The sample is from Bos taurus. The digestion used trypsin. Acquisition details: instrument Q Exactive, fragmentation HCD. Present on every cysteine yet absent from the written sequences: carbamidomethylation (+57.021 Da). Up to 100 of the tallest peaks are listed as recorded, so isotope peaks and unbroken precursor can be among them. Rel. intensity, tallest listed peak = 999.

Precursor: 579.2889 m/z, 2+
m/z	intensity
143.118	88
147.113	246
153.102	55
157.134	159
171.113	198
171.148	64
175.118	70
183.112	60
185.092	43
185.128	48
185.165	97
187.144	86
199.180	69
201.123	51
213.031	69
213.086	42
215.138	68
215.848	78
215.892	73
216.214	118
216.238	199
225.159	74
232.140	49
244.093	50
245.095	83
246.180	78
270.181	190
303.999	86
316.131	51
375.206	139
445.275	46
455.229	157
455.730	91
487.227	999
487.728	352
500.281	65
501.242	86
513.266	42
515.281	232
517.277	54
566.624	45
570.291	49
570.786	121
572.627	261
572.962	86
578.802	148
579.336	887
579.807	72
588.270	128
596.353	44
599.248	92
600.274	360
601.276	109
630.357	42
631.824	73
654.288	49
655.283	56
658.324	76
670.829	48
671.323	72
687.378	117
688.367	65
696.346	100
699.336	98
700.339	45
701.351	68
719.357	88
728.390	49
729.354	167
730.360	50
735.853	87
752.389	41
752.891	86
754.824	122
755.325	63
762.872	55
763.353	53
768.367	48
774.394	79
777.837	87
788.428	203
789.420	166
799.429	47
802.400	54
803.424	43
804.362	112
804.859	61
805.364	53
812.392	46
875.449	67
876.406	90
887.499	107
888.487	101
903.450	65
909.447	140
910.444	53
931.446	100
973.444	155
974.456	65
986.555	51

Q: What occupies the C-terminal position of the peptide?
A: K, lysine.

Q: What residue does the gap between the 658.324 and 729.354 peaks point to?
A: Difference 71.030, in line with alanine (A) (residue mass 71.037).

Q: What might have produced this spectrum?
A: ALPM(ox)AGPEPMK - firm

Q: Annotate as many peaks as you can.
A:
  147.113 y1
  375.206 y3
  658.324 y6
  729.354 y7
  973.444 y9
  487.227 y9²⁺
  185.128 b2
  812.392 y8-CH4SO
  909.447 y9-CH4SO
  455.229 y9-CH4SO²⁺
  157.134 a2
  316.131 internal PM(ox)A
  599.248 internal PM(ox)AGPE
  455.730 y9-CH4SO²⁺ 13C
  487.728 y9²⁺ 13C
  730.360 y7 13C
  910.444 y9-CH4SO 13C
  974.456 y9 13C
Likely interfering peptide: VAVVTGANAGIGK (2+, m/z 578.84): b2 171.113, b3 270.181, y5 445.275, y7 630.357, y8 687.378, y9 788.428, y10 887.499, y11 986.555